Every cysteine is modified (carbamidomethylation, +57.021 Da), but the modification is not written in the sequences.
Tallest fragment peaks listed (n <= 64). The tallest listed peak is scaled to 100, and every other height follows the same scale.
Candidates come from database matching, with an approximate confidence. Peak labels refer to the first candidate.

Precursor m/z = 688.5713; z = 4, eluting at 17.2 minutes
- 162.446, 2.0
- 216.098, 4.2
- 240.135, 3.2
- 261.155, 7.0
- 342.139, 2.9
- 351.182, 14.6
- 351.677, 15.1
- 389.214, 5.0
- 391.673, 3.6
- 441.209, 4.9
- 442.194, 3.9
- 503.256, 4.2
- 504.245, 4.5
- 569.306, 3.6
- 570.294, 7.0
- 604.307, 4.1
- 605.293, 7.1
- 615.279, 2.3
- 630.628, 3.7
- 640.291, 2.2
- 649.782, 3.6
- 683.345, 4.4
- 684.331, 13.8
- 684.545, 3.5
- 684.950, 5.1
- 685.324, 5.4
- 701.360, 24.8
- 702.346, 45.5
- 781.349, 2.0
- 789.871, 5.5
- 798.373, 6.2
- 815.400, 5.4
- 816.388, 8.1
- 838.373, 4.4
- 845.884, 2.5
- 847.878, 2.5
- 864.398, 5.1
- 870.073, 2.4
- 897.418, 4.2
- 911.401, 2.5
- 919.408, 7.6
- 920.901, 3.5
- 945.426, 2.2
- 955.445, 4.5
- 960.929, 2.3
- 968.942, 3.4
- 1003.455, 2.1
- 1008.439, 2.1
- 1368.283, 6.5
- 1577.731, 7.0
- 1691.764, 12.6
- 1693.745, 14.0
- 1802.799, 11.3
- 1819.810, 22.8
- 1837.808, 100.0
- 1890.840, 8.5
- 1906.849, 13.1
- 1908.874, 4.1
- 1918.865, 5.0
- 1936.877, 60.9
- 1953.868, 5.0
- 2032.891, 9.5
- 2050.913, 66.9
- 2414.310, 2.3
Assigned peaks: none
Best match: no peptide assigned
Measured neutral mass: 2750.256 Da

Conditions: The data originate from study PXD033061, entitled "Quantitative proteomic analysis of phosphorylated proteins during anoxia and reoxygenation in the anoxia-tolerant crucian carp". Source organism: Carassius carassius. Conditions of this sample: material: brain; extract: phosphopeptides (TiO2 enrichment). The enzyme used for digestion was trypsin. The mass spectrometer used for acquisition was Q Exactive.